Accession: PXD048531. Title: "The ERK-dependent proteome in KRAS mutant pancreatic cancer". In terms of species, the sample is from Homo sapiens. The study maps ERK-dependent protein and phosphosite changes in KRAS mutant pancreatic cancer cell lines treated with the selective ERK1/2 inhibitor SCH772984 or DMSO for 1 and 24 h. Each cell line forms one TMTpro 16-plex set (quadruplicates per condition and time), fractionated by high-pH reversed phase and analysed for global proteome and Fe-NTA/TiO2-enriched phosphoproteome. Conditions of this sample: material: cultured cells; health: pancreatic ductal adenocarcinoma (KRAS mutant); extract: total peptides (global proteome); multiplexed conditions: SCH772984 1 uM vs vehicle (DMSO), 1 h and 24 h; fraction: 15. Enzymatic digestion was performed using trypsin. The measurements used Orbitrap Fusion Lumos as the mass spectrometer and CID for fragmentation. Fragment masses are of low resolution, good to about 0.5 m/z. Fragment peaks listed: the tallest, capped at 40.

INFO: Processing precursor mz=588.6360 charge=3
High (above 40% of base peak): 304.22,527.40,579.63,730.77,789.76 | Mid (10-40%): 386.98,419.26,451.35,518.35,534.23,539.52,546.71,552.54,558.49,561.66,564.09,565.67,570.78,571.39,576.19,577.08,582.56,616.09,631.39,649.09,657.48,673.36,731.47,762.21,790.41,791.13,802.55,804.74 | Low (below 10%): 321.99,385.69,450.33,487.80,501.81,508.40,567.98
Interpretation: [TMTpro]-NVLFSHLDDN[Deamidated]ER
Confidence: almost certain
PTMs: a TMTpro tag on the N-terminus and deamidation on N10
Formula: C70[13C]7H119N19[15N]2O26
Error: +2.9 ppm
Intensity explained: 39%
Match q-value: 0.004
Source protein: cAMP-dependent protein kinase type I-alpha regulatory subunit (PRKAR1A, P10644)
Species: Homo sapiens
Ions assigned: 304.22 = y2; 534.23 = y4; 649.09 = y5; 762.21 = y6; 450.33 = y7 2+; 518.35 = b2; 631.39 = b3; 501.81 = b6 2+; 616.09 = b8 2+; 730.77 = b10 2+; 419.26 = y3 or b1; 558.49 = b7 2+ or y9-H2O 2+; 673.36 = y11 2+ or b9 2+; 582.56 = prec-H2O 3+